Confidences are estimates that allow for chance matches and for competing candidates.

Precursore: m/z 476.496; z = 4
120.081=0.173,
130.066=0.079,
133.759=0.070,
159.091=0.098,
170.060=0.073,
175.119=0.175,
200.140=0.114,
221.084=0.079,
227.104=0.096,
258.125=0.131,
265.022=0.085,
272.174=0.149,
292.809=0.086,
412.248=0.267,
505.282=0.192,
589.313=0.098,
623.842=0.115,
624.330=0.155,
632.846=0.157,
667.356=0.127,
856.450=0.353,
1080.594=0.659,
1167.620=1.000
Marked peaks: imm(F) at 120.081; imm(W) at 159.091; y1+ at 175.119; b2+ at 258.125; y6++ at 412.248; y8++ at 505.282; y11-H2O++ at 623.842; y11-NH3++ at 624.330; y11++ at 632.846; y12-H2O++ at 667.356; y9+ at 1080.594; y10+ at 1167.620
Possible identities:
1) WAFFSPSAADIEHLRR (90%)
Modifications: none; Molecular formula: C88H127N25O23; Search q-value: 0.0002; Taxon: Trichoplusia ni; Stretches of unproven order: W1-A2, F3-S5, A9-D10, I11-R15

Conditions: Species listed for the study: Spodoptera frugiperda and Trichoplusia ni. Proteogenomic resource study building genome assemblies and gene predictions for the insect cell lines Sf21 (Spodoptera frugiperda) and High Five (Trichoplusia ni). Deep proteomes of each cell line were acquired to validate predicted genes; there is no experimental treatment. Experimental condition: strain: High Five; material: cells; extract: tryptic peptides, high pH reversed-phase prefractionated; method: MaxQuant Andromeda peak list, HCD FTMS. The proteins were cleaved with trypsin. Peaks come from MaxQuant's processed lists, in which most multiply charged fragments are given as 1+.